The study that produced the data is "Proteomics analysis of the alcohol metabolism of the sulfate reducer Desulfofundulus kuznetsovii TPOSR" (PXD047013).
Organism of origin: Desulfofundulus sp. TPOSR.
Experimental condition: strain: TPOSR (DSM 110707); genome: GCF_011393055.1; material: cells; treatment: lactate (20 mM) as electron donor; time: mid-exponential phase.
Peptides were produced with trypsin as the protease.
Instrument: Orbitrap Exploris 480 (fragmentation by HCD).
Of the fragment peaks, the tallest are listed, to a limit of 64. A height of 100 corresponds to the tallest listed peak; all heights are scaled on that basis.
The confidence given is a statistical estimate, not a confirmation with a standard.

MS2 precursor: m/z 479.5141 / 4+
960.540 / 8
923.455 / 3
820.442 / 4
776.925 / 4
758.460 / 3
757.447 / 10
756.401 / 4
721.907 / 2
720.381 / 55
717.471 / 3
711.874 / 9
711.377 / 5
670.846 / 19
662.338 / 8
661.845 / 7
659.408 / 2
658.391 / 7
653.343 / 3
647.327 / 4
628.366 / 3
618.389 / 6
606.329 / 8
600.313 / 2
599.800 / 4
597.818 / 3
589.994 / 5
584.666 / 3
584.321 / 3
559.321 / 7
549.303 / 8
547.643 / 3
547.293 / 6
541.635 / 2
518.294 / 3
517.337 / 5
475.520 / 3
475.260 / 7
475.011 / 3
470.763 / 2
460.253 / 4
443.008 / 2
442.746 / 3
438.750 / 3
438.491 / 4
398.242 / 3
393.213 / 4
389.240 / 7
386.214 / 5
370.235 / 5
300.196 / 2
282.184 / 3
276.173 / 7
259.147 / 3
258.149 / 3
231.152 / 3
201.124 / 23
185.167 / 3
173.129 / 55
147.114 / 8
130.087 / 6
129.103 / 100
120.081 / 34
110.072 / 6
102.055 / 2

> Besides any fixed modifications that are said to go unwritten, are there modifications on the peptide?
Nope.

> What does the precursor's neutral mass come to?
Applying (m/z − 1.00728) × 4 yields 1914.027 Da.

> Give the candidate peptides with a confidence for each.
FKSLVENHGGEVTKLEK - 0.99

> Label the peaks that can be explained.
{"102.06": "Imm-E", "110.07": "Imm-H", "120.08": "Imm-F", "129.10": "y1-H2O+", "130.09": "y1-NH3+", "147.11": "y1+", "173.13": "int(SL-CO)", "201.12": "int(SL)", "258.15": "y2-H2O+", "259.15": "b2-NH3+", "276.17": "b2+", "389.24": "y3+", "442.75": "y16++++", "475.01": "prec-H2O++++", "475.26": "prec-NH3++++", "517.34": "y4+", "549.30": "y10++", "589.99": "y16+++", "597.82": "y11-NH3++", "599.80": "b11++", "606.33": "y11++", "618.39": "y5+", "661.85": "y12-H2O++", "662.34": "y12-NH3++", "670.85": "y12++", "711.38": "y13-H2O++", "711.87": "y13-NH3++", "720.38": "y13++", "776.93": "y14++", "820.44": "b15++", "960.54": "y9+"}